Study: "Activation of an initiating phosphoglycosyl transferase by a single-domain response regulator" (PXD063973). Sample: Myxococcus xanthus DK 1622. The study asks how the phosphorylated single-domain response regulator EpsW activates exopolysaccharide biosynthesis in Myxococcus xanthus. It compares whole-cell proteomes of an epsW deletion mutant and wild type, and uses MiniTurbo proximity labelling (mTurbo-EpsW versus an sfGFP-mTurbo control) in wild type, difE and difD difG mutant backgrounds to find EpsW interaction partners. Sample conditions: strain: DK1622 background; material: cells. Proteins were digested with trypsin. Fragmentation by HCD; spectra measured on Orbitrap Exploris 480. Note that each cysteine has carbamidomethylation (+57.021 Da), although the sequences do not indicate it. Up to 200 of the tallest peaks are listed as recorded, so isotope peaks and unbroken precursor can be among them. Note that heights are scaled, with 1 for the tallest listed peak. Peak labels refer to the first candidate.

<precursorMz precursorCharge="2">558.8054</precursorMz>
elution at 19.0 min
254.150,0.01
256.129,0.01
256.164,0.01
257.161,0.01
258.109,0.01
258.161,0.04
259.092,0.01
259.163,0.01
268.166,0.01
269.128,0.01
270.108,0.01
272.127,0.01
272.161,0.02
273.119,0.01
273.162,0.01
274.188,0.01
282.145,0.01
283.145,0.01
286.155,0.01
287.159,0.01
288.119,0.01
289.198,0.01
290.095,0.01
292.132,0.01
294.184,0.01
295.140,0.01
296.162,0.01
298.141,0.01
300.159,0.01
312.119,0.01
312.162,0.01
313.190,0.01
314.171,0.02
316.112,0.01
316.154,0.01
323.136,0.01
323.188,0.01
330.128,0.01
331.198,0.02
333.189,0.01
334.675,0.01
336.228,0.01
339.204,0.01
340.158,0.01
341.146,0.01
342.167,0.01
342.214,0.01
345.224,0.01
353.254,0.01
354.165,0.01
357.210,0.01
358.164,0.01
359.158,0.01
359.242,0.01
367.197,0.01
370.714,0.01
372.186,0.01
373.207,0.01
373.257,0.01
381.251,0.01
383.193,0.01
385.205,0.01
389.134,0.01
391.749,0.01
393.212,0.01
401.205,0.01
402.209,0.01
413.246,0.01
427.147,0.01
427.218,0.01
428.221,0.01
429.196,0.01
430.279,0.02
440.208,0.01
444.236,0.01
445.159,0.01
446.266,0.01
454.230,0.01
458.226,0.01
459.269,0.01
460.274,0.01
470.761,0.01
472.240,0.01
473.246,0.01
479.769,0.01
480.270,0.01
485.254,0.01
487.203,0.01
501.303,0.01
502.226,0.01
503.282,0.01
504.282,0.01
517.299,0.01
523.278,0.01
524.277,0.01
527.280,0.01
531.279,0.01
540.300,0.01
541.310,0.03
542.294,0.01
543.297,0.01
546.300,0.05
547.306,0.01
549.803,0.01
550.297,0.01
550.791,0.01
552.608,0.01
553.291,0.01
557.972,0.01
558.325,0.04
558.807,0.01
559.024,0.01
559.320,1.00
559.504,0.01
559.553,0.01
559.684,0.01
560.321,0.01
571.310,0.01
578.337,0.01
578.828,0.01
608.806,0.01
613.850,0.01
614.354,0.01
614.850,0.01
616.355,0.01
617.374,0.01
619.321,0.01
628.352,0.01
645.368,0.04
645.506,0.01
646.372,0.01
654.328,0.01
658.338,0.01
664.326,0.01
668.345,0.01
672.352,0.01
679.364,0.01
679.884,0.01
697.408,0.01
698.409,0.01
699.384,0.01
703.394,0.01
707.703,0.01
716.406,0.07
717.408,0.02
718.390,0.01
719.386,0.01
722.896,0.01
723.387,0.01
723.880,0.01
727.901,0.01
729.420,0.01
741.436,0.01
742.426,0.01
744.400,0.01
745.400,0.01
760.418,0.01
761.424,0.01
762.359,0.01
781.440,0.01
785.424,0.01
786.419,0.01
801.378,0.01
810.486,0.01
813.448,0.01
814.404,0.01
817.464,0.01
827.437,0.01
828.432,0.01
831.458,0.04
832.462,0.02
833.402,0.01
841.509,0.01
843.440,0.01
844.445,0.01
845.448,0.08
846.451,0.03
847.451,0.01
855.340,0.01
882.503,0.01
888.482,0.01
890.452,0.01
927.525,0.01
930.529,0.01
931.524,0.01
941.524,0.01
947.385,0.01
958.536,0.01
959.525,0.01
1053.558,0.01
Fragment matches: 274.19 y2 +VR, 345.22 y3 +A, 459.27 y4 +N, 546.30 y5 +S, 645.37 y6 +V, 323.19 y6^2, 716.41 y7 +A, 845.45 y8 +E, 958.54 y9 +I, 479.77 y9^2, 272.16 b3 +SAI, 401.21 b4 +E, 472.24 b5 +A, 571.31 b6 +V, 658.34 b7 +S, 257.16 y2-17, 699.38 y7-17, 827.44 y8-18, 470.76 y9-18^2, 254.15 b3-18, 383.19 b4-18, 454.23 b5-18, 373.21 a4, 549.80 prec-18^2, 558.81 prec^2, 273.12 internal-SNA, 296.16 internal-AIE-18, 314.17 internal-AIE, 372.19 internal-AVSN, 273.16 b3 13C, 402.21 b4 13C, 460.27 y4 13C, 473.25 b5 13C, 480.27 y9^2 13C, 547.31 y5 13C, 646.37 y6 13C, 717.41 y7 13C, 846.45 y8 13C, 847.45 y8 13C2
Ranking:
1. SAIEAVSNAVR (confidence 0.99)
Modified residues: none
Formula: C46H81N15O17
Precursor mass error: +2.5 ppm
Share of listed intensity explained: 22%
Cleavages seen: 8 of 10
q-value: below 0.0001
Protein: Chaperone protein ClpB (clpB, A0A7Y4IJ11)
Measured neutral mass: 1115.596 Da
Order not fixed by the main ion series: S1-A2, V10-R11